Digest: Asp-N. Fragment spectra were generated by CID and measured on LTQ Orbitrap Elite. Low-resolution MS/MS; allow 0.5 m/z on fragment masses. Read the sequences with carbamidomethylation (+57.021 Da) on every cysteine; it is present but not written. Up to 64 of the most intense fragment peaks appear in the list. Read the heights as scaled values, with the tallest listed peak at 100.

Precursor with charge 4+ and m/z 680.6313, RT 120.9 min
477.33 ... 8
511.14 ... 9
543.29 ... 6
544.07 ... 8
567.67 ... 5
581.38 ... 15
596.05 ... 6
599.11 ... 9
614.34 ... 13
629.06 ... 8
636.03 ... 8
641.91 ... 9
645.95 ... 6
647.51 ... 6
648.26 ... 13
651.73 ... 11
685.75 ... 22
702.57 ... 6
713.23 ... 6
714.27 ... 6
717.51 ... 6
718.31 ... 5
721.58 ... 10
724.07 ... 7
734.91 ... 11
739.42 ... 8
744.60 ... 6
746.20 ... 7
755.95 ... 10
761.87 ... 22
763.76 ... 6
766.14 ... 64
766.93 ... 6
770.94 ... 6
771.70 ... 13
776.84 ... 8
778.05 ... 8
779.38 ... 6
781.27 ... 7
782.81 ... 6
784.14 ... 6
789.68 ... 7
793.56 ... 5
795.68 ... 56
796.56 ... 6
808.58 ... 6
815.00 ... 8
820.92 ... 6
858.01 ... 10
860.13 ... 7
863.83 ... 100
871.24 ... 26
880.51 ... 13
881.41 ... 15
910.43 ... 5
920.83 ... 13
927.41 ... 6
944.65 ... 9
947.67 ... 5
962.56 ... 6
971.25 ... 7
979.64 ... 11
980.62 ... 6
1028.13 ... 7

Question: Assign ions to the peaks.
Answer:
  863.83 b24+++
  766.14 b14++
  795.68 b22+++
  871.24 b16++
  761.87 b21+++
  880.51 y8+
  614.34 b17+++
  920.83 b17++
  651.73 b12++
  979.64 y9+
  511.14 b14+++ or b5-NH3+
  980.62 y9+ isotope
  779.38 y7+

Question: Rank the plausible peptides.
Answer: {"DVGKKIAQLFSNDNPLVTLKTTGFL": "99%"}

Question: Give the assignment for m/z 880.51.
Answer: The annotation at m/z 880.51 is y8+, which stands for the last 8 residues (TLKTTGFL), charge 1+.

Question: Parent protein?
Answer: mRNA export factor elf1 (elf1, O14134), residues 33 to 57.

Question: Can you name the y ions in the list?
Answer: y7, y8 and y9.

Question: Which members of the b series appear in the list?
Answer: b12, b14, b16, b17, b21, b22 and b24.